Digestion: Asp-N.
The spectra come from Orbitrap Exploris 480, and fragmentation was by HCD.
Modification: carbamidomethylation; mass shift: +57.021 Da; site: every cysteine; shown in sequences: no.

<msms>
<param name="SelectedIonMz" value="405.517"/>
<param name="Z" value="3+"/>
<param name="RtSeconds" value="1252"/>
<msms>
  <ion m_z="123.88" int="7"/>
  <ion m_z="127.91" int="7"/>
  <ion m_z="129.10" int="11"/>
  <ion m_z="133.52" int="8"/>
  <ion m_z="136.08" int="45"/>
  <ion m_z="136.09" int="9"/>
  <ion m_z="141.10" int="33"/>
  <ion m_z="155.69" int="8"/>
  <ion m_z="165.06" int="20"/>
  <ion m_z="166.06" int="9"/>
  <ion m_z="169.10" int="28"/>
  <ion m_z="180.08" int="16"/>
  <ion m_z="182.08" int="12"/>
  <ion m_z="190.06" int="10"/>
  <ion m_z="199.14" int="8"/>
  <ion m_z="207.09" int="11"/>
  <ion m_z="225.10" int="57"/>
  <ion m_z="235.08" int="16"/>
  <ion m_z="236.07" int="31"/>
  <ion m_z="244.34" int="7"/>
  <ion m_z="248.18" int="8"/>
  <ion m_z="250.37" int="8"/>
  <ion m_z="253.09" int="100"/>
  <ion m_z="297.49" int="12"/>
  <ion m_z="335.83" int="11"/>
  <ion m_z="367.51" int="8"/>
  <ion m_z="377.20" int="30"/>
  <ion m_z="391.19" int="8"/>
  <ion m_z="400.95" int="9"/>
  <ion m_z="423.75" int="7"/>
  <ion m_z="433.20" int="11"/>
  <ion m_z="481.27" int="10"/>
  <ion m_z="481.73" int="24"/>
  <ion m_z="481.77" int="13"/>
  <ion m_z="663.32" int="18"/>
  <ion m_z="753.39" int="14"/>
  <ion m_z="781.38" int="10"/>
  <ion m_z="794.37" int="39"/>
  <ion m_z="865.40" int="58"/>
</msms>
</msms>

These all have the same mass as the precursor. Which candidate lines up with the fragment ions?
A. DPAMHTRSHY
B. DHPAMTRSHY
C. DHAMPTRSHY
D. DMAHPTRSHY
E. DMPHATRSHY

B = DHPAMTRSHY.

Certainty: very high
Ion assignments:
mz,ion
136.08,Y immonium
141.10,int. PA-CO
169.10,int. PA
182.08,y1
225.10,a2
235.08,b2-H2O
253.09,b2
433.20,y7++
481.73,y8++
663.32,y5
794.37,y6
865.40,y7